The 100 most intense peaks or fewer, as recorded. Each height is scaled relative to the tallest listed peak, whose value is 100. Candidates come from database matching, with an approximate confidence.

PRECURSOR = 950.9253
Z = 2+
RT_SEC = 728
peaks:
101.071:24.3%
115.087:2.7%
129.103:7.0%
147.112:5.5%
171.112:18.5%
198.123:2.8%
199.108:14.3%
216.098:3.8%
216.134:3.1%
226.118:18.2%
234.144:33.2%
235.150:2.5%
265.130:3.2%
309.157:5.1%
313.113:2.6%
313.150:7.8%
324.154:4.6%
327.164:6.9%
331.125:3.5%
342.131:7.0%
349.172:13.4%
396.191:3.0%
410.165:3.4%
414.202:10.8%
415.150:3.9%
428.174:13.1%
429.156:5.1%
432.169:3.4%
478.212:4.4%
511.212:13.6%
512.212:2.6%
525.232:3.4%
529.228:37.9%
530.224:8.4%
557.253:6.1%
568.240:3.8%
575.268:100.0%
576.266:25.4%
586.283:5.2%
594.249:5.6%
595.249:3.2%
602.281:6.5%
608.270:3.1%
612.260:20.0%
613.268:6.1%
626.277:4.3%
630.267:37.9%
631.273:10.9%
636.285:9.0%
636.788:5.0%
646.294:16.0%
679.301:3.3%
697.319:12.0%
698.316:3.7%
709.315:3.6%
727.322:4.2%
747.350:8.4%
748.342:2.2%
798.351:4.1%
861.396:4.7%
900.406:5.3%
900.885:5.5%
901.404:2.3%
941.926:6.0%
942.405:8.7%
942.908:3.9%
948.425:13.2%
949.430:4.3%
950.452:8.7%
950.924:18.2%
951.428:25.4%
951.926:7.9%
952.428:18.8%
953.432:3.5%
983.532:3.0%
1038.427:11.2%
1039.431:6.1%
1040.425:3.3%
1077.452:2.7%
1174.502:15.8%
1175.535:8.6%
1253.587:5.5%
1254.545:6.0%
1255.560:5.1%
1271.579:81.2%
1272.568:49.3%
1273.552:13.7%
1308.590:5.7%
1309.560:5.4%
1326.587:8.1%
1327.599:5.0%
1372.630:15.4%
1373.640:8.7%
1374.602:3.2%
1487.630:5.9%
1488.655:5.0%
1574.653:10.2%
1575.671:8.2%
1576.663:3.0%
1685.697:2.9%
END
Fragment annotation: 147.112 = y1 +K | 234.144 = y2 +S | 349.172 = y3 +D | 478.212 = y4 +E | 575.268 = y5 +P | 646.294 = y6 +A | 747.350 = y7 +T | 861.396 = y8 +N | 948.425 = y9 +S | 1077.452 = y10 +E | 1174.502 = y11 +P | 1271.579 = y12 +P | 636.285 = y12++ | 1372.630 = y13 +T | 1487.630 = y14 +D | 1574.653 = y15 +S | 900.406 = y17++ +PQ | 199.108 = b2 +TP | 327.164 = b3 +Q | 414.202 = b4 +S | 529.228 = b5 +D | 630.267 = b6 +T | 727.322 = b7 +P | 1326.587 = b13 | 129.103 = y1-H2O | 216.134 = y2-H2O | 557.253 = y5-H2O | 530.224 = y10-H2O++ | 1253.587 = y12-H2O | 1254.545 = y12-NH3 | 1685.697 = y16-NH3 | 309.157 = b3-H2O | 396.191 = b4-H2O | 511.212 = b5-H2O | 612.260 = b6-H2O | 709.315 = b7-H2O | 1308.590 = b13-H2O | 1309.560 = b13-NH3 | 171.112 = a2 | 602.281 = a6 | 941.926 = precursor-H2O++ | 942.405 = precursor-NH3++ | 950.924 = precursor++ | 198.123 = internal PQ-CO | 216.098 = internal QS | 226.118 = internal PQ | 313.113 = internal QSD-H2O | 313.150 = internal PQS | 324.154 = internal PPE | 331.125 = internal QSD | 342.131 = internal PED | 428.174 = internal PQSD | 432.169 = internal QSDT | 525.232 = internal PPESN | 626.277 = internal PQSDTP | 101.071 = Q immonium | 235.150 = y2 13C | 512.212 = b5-H2O 13C | 613.268 = b6-H2O 13C | 631.273 = b6 13C | 636.788 = y12++ 13C | 942.908 = precursor-NH3++ 13C | 949.430 = y9 13C | 951.428 = precursor++ 13C | 951.926 = precursor++ 13C2 | 1327.599 = b13 13C | 1373.640 = y13 13C
Peptide call: TPQSDTPPESNTAPEDSK
Estimated probability: 99%
Mods: none
Calculated monoisotopic mass: 1899.8334 Da
Intensity explained: 76%
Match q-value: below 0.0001
Measured neutral mass: 1899.836 Da

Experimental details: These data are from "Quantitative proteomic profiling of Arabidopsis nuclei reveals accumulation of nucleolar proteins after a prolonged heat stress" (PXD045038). The analysed material came from Arabidopsis thaliana. The study asks how heat stress changes the nuclear proteome of Arabidopsis seedlings. Nuclei were isolated from 15-day-old Col-0 seedlings at 22 °C, after 37 °C for 4 h or 24 h, and after 24 h recovery at 22 °C, with three biological replicates each, and analysed by label-free quantification. Sample details: strain: Col-0; material: seedling nuclei; time: 15-day-old seedlings; medium: MS medium with 1% sucrose; extract: nuclear protein extract. Peptides were produced with trypsin as the protease. Spectra from Q Exactive Plus.